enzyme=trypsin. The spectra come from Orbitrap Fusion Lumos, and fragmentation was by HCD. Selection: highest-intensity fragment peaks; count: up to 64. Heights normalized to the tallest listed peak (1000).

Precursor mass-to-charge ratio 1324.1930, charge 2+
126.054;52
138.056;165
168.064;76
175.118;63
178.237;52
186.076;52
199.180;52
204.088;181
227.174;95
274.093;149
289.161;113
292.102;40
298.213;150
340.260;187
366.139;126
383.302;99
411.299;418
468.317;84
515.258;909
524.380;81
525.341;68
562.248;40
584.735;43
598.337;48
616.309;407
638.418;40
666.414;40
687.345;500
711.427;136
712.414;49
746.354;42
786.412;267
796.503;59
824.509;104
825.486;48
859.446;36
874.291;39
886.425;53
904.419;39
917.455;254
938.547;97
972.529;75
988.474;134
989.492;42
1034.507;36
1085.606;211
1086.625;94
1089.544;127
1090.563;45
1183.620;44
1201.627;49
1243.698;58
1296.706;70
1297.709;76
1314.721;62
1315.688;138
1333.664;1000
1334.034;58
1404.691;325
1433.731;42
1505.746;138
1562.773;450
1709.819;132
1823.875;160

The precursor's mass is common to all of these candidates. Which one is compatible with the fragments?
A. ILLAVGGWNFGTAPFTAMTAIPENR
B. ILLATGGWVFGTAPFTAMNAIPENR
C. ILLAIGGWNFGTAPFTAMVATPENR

C, which is ILLAIGGWNFGTAPFTAMVATPENR. The b and y ions that match come to 6 for A, 6 for B and 25 for C.

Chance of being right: 0.99
Peak identities: y1 at 175.118, a2 at 199.180, b2 at 227.174, y2 at 289.161, internal LLA at 298.213, b3 at 340.260, a4 at 383.302, b4 at 411.299, y4 at 515.258, b5 at 524.380, y5 at 616.309, b7 at 638.418, y6 at 687.345, y7 at 786.412, b8 at 824.509, y8 at 917.455, b9 at 938.547, y9 at 988.474, b10 at 1085.606, y10 at 1089.544, b12 at 1243.698, b13-H2O at 1296.706, b13-NH3 at 1297.709, b13 at 1314.721, precursor-NH3^2+ at 1315.688, y12 at 1333.664, y13 at 1404.691, y14 at 1505.746, y15 at 1562.773, y16 at 1709.819, y17 at 1823.875